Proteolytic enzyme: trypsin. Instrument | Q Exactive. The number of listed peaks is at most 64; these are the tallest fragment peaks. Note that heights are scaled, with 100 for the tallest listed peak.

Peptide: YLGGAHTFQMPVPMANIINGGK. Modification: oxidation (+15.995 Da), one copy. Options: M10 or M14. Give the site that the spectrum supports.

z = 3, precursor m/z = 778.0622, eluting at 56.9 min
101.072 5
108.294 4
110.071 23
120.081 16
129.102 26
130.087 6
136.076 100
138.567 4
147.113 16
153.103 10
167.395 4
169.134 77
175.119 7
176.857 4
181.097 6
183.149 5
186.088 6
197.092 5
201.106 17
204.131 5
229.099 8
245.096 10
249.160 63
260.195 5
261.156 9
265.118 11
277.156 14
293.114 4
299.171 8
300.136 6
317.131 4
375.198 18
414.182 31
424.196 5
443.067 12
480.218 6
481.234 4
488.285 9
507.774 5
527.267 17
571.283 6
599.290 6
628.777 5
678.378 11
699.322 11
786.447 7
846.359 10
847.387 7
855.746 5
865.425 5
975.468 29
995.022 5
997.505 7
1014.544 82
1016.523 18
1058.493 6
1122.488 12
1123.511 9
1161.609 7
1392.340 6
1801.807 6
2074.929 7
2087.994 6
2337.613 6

The residue carrying it is M10: YLGGAHTFQM[+15.9949]PVPMANIINGGK. What is seen for y10++ at 507.774, y10 at 1014.544 and b10 at 1122.488 fits M10 and does not fit M14.

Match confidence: almost certain
Assignments: 136.076 imm(Y), 1014.544 y10, 249.160 a2, 414.182 int(PMAN), 975.468 b9, 129.102 y1-H2O, 110.071 imm(H), 375.198 y4, 527.267 int(PMANI), 201.106 int(PM-CO), 147.113 y1, 120.081 imm(F), 277.156 b2, 1122.488 b10, 245.096 int(M[+15.9949]P), 488.285 y5, 261.156 y3, 229.099 int(PM), 299.171 int(ANI), 786.447 y8, 997.505 y10-NH3, 599.290 b6, 130.087 y1-NH3, 186.088 int(AN), 300.136 int(PMA), 507.774 y10++, 101.072 imm(Q), 204.131 y2, 317.131 int(MAN)